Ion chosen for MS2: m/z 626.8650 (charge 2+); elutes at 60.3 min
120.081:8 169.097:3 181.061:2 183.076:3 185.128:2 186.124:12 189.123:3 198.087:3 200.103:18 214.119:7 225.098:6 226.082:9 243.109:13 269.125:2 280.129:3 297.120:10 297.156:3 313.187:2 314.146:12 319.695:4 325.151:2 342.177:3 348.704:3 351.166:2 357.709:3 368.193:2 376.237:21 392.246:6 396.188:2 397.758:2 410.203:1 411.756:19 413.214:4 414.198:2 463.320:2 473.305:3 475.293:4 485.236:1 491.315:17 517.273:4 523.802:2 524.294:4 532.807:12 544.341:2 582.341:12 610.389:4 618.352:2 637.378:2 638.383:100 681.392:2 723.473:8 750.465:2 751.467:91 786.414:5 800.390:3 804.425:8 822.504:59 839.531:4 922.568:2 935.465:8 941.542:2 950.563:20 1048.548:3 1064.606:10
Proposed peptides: {"[TMTpro]-SVFIAQNVA": "near certain, 99%"}
Calculated mass: 1251.7148 Da
Share of listed intensity explained: 69%
Protein: E3 ubiquitin-protein ligase UBR4 (Ubr4, A2AN08)
Protein positions: 237-245
Residues the ladder does not order: V8-A9
Annotated peaks: 638.383 -> b3, 751.467 -> b4, 822.504 -> b5, 950.563 -> b6, 200.103 -> internal AQ, 491.315 -> b2, 243.109 -> internal QN, 186.124 -> internal NV-CO, 314.146 -> internal AQN, 1064.606 -> b7, 723.473 -> a4, 120.081 -> imm(F), 214.119 -> internal NV, 392.246 -> b1, 610.389 -> a3, 413.214 -> y4-H2O, 473.305 -> b2-H2O, 189.123 -> y2, 342.177 -> internal QNV, 185.128 -> internal IA, 463.320 -> a2, 313.187 -> internal IAQ, 922.568 -> a6, 618.352 -> p-NH3++, 414.198 -> y4-NH3, 485.236 -> y5-NH3

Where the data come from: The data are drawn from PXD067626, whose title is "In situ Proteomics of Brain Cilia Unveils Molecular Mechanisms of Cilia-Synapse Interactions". The sample is from Mus musculus. Cleavage enzyme: trypsin. Fragmentation = HCD.